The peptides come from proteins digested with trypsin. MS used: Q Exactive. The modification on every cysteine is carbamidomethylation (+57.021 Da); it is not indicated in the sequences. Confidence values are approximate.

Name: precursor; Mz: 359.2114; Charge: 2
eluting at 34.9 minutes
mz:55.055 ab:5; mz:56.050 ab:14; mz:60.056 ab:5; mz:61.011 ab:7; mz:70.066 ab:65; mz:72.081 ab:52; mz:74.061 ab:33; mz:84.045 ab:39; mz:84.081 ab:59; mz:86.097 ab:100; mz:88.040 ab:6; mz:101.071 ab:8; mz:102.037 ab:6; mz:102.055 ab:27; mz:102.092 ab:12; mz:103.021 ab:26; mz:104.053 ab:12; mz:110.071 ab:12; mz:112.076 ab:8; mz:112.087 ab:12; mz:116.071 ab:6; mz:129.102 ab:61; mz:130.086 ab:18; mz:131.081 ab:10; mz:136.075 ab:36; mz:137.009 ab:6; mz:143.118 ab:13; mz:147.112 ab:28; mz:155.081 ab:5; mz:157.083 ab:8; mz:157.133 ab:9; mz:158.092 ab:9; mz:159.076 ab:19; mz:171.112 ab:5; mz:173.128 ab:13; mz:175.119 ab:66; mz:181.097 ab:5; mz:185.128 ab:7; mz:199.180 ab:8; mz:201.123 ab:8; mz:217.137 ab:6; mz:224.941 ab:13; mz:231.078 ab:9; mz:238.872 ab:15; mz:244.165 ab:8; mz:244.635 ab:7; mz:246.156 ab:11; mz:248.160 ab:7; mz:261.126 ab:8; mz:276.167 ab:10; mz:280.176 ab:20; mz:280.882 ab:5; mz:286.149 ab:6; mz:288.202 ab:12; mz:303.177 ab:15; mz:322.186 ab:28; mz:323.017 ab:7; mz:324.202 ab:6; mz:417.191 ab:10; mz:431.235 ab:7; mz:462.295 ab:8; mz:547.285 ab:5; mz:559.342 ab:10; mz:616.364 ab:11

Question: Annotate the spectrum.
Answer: 147.112: y(1) +K; 248.160: y(2) +T; 462.295: y(4) +TL; 559.342: y(5) +P; 280.176: y(5)²⁺; 616.364: y(6) +G; 159.076: b(2) +TG; 129.102: y(1)-H2O; 130.086: y(1)-NH3; 74.061: a(1); 131.081: a(2); 70.066: imm. P; 84.081: imm. K-NH3; 86.097: imm. L/I

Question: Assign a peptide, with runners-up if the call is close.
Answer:
#1 TGPTLTK (95%)

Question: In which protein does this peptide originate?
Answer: Translation initiation factor IF-3, mitochondrial (MTIF3, F7FGJ0, Macaca mulatta), residues 153 to 159 (shared; other genes: 1).

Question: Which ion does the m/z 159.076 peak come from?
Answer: m/z 159.076 is b(2): the first 2 residues (TG), charge 1+.

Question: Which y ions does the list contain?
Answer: y1, y2, y4, y5 and y6.

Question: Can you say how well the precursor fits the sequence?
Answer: From the calculated m/z, 359.2107, an error of +1.9 ppm follows.